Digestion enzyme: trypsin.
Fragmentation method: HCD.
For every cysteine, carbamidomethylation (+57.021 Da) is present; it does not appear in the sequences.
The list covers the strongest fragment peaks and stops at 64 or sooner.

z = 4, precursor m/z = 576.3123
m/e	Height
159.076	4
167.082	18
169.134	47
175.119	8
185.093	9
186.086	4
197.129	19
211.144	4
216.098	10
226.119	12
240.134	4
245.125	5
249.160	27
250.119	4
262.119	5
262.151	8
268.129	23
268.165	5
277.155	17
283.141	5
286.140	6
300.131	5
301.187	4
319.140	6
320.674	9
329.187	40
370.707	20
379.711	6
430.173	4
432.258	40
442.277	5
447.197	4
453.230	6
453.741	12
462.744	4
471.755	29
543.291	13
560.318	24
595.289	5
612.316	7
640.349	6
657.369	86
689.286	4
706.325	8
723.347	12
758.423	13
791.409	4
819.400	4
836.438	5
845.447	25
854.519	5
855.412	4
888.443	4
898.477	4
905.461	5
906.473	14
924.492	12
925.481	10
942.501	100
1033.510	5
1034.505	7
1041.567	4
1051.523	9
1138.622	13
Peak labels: 175.12 is y1 +R; 262.15 is y2 +S; 432.26 is y4 +GI; 560.32 is y5 +Q; 657.37 is y6 +P; 329.19 is y6^2; 758.42 is y7 +T; 379.71 is y7^2; 845.45 is y8 +S; 942.50 is y9 +P; 471.76 is y9^2; 1041.57 is y10 +V; 1138.62 is y11 +P; 277.16 is b2 +YL; 595.29 is b5 +FNG; 723.35 is b6 +Q; 836.44 is b7 +L; 1051.52 is b10 +SAG; 245.13 is y2-NH3; 543.29 is y5-NH3; 640.35 is y6-NH3; 320.67 is y6-NH3^2; 370.71 is y7-H2O^2; 924.49 is y9-H2O; 925.48 is y9-NH3; 706.33 is b6-NH3; 819.40 is b7-NH3; 905.46 is b8-H2O; 1033.51 is b10-H2O; 1034.51 is b10-NH3; 249.16 is a2; 159.08 is internal SA; 167.08 is internal PS-H2O; 169.13 is internal PV-CO; 185.09 is internal PS; 186.09 is internal GQ; 197.13 is internal PV; 211.14 is internal LP; 216.10 is internal SAG; 226.12 is internal PQ; 262.12 is internal FN; 268.13 is internal PST-H2O; 268.17 is internal GLP; 283.14 is internal PQG; 286.14 is internal PST; 300.13 is internal NGQ; 319.14 is internal FNG; 447.20 is internal FNGQ
First choice: YLFNGQLSAGLPVPSTPQGISR, confident, 99%
Formula: C104H164N28O31
Calculated monoisotopic mass: 2301.2117 Da
Matched intensity: 90%
Cleavages seen: 15 of 21
Residues the ladder does not order: Y1-L2, F3-G5, S8-G10, G19-I20